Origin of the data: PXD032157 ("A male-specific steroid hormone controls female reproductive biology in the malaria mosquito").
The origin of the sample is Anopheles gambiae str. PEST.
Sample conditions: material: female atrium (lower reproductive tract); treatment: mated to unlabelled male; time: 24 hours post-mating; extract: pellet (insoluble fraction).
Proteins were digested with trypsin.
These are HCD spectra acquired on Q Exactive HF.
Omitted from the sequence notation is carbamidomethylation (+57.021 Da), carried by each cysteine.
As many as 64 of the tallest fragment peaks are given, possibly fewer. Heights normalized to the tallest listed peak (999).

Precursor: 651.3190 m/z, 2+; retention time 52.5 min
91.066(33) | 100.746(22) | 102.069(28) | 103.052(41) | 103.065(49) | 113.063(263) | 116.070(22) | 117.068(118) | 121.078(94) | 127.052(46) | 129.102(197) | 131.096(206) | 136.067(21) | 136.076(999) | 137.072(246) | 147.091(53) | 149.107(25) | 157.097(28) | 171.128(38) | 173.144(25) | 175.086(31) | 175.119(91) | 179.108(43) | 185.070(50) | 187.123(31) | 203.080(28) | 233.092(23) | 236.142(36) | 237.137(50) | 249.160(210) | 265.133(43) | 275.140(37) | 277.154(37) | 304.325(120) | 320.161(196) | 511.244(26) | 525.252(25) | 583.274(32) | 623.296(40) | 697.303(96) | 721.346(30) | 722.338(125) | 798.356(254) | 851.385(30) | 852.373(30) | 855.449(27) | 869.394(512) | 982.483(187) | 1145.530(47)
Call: GVYIATNCFTR, firm, 99%
Elemental formula: C57H88N16O17S
Share of listed intensity explained: 58%
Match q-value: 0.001
Precursor neutral mass: 1300.623 Da
Residues the ladder does not order: G1-V2, C8-T10
Fragment ions: 136.076 -> Y immonium; 869.394 -> y7; 798.356 -> y6; 249.160 -> YI-CO internal; 129.102 -> a2; 320.161 -> b3; 982.483 -> y8; 697.303 -> y5; 175.119 -> y1; 1145.530 -> y9; 277.154 -> YI internal; 583.274 -> y4; 852.373 -> y7-NH3; 851.385 -> y7-H2O; 157.097 -> b2